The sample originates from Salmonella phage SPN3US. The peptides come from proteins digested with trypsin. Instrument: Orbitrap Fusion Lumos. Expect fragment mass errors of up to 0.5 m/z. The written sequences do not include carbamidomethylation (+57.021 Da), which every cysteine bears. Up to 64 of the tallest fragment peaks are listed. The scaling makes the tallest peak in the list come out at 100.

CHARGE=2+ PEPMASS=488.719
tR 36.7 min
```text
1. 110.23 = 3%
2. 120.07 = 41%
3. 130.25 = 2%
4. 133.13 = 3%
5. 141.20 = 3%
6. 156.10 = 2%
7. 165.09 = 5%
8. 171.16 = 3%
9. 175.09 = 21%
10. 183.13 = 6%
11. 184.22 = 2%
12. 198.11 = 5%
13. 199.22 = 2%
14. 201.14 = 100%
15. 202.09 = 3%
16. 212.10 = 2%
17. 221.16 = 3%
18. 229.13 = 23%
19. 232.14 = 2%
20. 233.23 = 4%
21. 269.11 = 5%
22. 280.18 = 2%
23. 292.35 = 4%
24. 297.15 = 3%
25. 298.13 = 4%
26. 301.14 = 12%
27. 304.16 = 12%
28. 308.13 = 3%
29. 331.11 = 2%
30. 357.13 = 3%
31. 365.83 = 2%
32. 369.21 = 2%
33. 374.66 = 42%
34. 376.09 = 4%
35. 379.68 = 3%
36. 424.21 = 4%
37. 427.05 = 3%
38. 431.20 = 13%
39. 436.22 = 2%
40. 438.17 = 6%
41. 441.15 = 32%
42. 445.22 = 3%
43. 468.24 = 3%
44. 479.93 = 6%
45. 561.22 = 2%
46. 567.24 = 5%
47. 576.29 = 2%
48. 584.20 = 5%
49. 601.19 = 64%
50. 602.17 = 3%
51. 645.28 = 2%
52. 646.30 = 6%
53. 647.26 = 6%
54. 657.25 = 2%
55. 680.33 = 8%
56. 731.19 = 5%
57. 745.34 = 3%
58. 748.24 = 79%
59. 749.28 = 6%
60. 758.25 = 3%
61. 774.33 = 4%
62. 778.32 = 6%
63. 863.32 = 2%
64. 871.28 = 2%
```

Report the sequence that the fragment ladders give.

In neutral form, the 2+ precursor at m/z 488.719 has a mass of 975.423 Da.

y-ion ladder, read starting at the C-terminus, from H2O plus a proton (19.018):
y1 175.09: +156.07 = R
y2 304.16: +129.07 = E
y3 441.15: +136.99 = H
y4 601.19: +160.04 = C(+57.02)
y5 748.24: +147.05 = F
Gap between the last y ion and the whole peptide (MH+): 228.19 = a gap that may be D + L/I, or E + V, or M + P, or N + N (this step gives no order)

b ladder, read from the N-terminal end, beginning with a proton (1.007):
b2 229.13: +228.12 = a gap that may be D + L/I, or E + V, or M + P, or N + N (this step gives no order)
b3 376.09: +146.96 = F

That gives [gap 228.12]FCHER; these steps do not settle the rest.

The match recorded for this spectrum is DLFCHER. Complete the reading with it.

DL accounts for the 228.12 gap (calc. 228.111).
Whole peptide: calculated 975.423 Da, measured 975.423.

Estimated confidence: 99%
Fragment assignments: 120.07 [imm. F]; 175.09 [y1+]; 201.14 [a2+]; 229.13 [b2+]; 301.14 [y4++]; 304.16 [y2+]; 374.66 [y5++]; 376.09 [b3+]; 424.21 [y3-NH3+]; 431.20 [y6++]; 441.15 [y3+]; 584.20 [y4-NH3+]; 601.19 [y4+]; 602.17 [y4+ 13C]; 645.28 [a5+]; 748.24 [y5+]; 749.28 [y5+ 13C]; 774.33 [a6+]